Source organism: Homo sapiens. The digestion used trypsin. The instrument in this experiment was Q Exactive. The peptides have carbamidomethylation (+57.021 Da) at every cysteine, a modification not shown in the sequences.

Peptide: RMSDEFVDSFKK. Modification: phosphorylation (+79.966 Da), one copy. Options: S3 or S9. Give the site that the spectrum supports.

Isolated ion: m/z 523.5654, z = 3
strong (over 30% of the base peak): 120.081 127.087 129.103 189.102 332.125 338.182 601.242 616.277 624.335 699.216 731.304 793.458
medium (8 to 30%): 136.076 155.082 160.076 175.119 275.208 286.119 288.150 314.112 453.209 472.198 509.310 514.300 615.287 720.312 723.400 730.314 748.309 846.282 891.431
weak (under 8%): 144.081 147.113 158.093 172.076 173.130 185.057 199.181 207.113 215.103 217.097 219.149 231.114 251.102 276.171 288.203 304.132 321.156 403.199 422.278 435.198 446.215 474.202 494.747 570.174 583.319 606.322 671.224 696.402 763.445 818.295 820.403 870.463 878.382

y5 at 624.335, b5 at 699.216 and b6 at 846.282: consistent with S3, not with S9. The residue carrying it is S3: RMS[Phospho]DEFVDSFKK.

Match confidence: confident, 99%
What each peak is:
y1 147.11
y2 275.21
y3 422.28
y4 509.31
y5 624.34
y6 723.40
y7 870.46
b2 288.15
b4 570.17
b5 699.22
b6 846.28
y1-18 129.10
y5-18 606.32
b4-98 472.20
b5-98 601.24
b6-98 748.31
a5 671.22
a6 818.30
imm F 120.08